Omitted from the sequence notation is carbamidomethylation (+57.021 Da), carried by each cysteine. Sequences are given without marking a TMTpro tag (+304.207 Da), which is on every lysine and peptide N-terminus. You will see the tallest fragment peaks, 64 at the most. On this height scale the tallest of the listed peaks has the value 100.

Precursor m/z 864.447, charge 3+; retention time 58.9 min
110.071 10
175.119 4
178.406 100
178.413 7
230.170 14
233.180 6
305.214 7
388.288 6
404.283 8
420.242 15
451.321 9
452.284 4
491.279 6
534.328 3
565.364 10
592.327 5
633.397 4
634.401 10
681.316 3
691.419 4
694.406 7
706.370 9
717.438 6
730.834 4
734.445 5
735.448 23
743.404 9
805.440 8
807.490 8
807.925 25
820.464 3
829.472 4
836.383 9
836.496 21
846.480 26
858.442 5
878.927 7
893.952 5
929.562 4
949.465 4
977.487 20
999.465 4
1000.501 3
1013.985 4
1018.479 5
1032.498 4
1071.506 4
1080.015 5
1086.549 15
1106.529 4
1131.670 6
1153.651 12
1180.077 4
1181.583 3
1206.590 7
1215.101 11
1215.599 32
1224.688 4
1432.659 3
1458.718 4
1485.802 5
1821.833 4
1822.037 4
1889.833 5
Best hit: DATNVGDEGGFAPNILENK plus a sodium ion in place of a proton (+21.982 Da), site not determined
Match confidence: 90%
From protein: Alpha-enolase (ENO1, P06733) | Position in protein: 203-221 | Neutral mass: 2590.319 Da
Peaks accounted for:
451.321: y1
565.364: y2
829.472: y4
1153.651: y7
1224.688: y8
1485.802: y11
743.404: y11²⁺
807.925: y12²⁺
893.952: y14²⁺
1000.501: y16²⁺
1086.549: y18²⁺
420.242: b1
491.279: b2
592.327: b3
706.370: b4
805.440: b5
977.487: b7
1106.529: b8
858.442: parent-H2O³⁺
305.214: tag ion

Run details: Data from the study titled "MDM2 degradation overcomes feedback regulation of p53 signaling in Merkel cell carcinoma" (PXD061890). Sample from Homo sapiens. The enzyme used for digestion was trypsin. Spectra were acquired by HCD fragmentation; the instrument was Orbitrap Fusion Lumos.